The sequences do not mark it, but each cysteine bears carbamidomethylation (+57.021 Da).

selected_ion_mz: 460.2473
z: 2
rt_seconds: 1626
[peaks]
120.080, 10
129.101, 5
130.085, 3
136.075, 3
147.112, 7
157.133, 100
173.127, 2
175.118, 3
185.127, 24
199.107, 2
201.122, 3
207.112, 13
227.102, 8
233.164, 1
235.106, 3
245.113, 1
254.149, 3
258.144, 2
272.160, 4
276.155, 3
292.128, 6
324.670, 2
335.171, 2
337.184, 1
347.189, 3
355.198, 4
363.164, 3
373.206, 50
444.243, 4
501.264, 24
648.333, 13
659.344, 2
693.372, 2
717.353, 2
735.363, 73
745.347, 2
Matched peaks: y1 +K (147.112) | y2 +E (276.155) | y3 +P (373.206) | y4 +A (444.243) | y5 +G (501.264) | y6 +F (648.333) | y6^2+ (324.670) | y7 +S (735.363) | b2 +AI (185.127) | b3 +S (272.160) | y1-H2O (129.101) | y1-NH3 (130.085) | y2-H2O (258.144) | y3-H2O (355.198) | y7-H2O (717.353) | b3-H2O (254.149) | a2 (157.133) | int(IS-CO) (173.127) | int(PE-CO) (199.107) | int(IS) (201.122) | int(SF-CO) (207.112) | int(PE) (227.102) | int(SF) (235.106) | int(SFG) (292.128) | int(SFGA) (363.164) | imm F (120.080)
Possible peptides: {"AISFGAPEK": 0.99}
PTMs: none; Calculated mass: 918.4811 Da; Precursor mass error: -1.1 ppm; Bonds covered: 7 of 8; Organism: Caenorhabditis elegans; Precursor neutral mass: 918.480 Da

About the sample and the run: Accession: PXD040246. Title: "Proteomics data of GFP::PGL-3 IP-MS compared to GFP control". Taxon: Caenorhabditis elegans. Sample conditions: material: embryos; treatment: heat stress (26 °C); extract: GFP-Trap immunoprecipitation. Cleaved with trypsin. Acquired on Orbitrap Exploris 480 with HCD.